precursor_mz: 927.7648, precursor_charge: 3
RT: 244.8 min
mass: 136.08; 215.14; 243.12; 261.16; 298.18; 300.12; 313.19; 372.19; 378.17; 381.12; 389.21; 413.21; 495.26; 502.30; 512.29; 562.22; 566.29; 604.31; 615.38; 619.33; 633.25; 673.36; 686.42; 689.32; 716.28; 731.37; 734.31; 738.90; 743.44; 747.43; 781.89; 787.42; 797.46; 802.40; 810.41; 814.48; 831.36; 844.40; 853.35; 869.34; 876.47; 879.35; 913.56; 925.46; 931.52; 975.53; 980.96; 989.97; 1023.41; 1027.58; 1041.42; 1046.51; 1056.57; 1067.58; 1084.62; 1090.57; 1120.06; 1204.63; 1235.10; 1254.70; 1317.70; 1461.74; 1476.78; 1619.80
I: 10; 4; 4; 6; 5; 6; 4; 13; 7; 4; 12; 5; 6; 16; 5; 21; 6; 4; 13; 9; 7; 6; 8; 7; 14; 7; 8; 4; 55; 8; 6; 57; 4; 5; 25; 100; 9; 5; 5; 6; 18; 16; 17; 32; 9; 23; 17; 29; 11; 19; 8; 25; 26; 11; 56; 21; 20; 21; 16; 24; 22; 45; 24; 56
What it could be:
- SGYPSDFDATYC(cam)YGLGNVAGALIQNK 99%
Modified residues: carbamidomethylation on C12 | Molecular formula: C123H181N31O41S | Backbone bonds with an ion: 12 of 25 | From protein: Pyrophosphate--fructose 6-phosphate 1-phosphotransferase (BN1205_067980, B9Q857) | Protein positions: 470-495 | Stretches of unproven order: S1-D8, A9-T10, Y11-L15, N25-K26
Labelled peaks:
- Y immonium, 136.08
- y2, 261.16
- int(PSD), 300.12
- int(AGAL), 313.19
- y3-NH3, 372.19
- int(C(cam)YG), 381.12
- y3, 389.21
- y4, 502.30
- int(PSDFD), 562.22
- y5, 615.38
- int(PSDFDA), 633.25
- y6, 686.42
- y7, 743.44
- y8-NH3, 797.46
- y8, 814.48
- b8, 869.34
- y9, 913.56
- b10-H2O, 1023.41
- y10, 1027.58
- b10, 1041.42
- y11-NH3, 1067.58
- y11, 1084.62
Another precursor seems to contribute: ITVTEFIETEGTGSLNDVEKTELEK [z=3] - b2 215.14, y5 619.33, y6 747.43, y7 876.47, y9 1090.57, y11 1317.70, y13 1461.74

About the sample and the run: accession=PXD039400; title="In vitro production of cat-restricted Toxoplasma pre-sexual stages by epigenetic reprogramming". Organisms in this study: Homo sapiens and Toxoplasma gondii RH. The peptides come from proteins digested with trypsin. Spectrometer: Q Exactive HF.